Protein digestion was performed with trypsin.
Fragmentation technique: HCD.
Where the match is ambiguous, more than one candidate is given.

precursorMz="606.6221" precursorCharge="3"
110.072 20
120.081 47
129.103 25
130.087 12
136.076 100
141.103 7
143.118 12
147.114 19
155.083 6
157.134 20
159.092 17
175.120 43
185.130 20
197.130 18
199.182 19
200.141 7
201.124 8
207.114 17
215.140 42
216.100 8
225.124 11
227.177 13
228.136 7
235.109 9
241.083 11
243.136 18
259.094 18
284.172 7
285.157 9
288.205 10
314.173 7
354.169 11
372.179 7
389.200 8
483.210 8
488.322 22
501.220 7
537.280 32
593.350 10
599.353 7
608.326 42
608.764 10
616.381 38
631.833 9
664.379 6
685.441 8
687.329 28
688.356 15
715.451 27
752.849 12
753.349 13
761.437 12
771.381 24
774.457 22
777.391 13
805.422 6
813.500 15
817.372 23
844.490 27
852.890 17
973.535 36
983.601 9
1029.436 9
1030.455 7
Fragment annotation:
y1 +R: 175.120
y5: 593.350
y6 +A: 664.379
y7 +P: 761.437
y13^2+: 687.329
y14^2+ +M: 752.849
y15^2+ +E: 817.372
y16^2+ +A: 852.890
b2 +LA: 185.130
b3 +E: 314.173
a2: 157.134
Imm-Y: 136.076
y14^2+ isotope: 753.349
First choice: LAEMPADSGYPAYLAAR and a sodium ion in place of a proton (+21.982 Da), position not fixed by the fragments (fairly high, 90%)
Neutral mass: 1816.844 Da